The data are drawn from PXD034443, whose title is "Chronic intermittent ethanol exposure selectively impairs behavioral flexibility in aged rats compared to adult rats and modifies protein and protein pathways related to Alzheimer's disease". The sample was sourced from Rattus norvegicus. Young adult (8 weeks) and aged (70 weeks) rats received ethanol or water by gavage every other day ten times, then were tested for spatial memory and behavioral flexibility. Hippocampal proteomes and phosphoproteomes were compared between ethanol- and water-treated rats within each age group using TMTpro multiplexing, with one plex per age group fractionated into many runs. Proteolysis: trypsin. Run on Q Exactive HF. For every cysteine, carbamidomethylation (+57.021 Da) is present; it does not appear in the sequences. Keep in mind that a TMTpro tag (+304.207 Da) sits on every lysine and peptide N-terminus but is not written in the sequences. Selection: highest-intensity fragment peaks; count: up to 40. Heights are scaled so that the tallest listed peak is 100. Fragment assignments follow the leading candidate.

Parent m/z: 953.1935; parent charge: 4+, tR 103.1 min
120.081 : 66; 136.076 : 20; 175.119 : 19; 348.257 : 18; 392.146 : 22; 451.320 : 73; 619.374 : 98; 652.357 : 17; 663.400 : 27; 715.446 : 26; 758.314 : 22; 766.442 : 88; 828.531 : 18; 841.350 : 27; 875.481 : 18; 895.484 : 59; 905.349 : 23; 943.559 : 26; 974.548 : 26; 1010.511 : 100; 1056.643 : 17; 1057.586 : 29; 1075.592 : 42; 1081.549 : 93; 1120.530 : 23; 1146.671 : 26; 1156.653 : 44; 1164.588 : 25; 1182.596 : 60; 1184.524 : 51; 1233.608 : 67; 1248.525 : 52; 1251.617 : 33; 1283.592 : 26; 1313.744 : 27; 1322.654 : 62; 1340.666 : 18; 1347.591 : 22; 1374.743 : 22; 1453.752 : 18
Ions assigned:
* 120.081 = imm(F)
* 136.076 = imm(Y)
* 175.119 = y1
* 392.146 = FED internal
* 619.374 = b3
* 758.314 = y6
* 766.442 = b4
* 841.350 = y7-64
* 895.484 = b5
* 905.349 = y7
* 1010.511 = b6
* 1081.549 = b7
* 1164.588 = b8-18
* 1182.596 = b8
* 1184.524 = y10-64
* 1248.525 = y10
* 1251.617 = b9-18
* 1283.592 = y11-64
* 1322.654 = b10-18
* 1340.666 = b10
* 1347.591 = y11
* 1453.752 = b11
Ranked matches:
1. SNLFEDATSALVTGQSYENMVTEIM(ox)SM(ox)GYER [0.90]
PTMs: oxidation on M25 and oxidation on M27
Calculated mass: 3808.7442 Da
Precursor error: +0.2 ppm
Matched intensity: 65%
Bonds covered: 13 of 30
From protein: UV excision repair protein RAD23 homolog B (Rad23b, Q4KMA2)
Residues: 174-204
Species: Rattus norvegicus
Measured neutral mass: 3808.745 Da
Order not shown by the fragments: S1-L3, S9-A10, V12-M20, T22-I24, S26-E30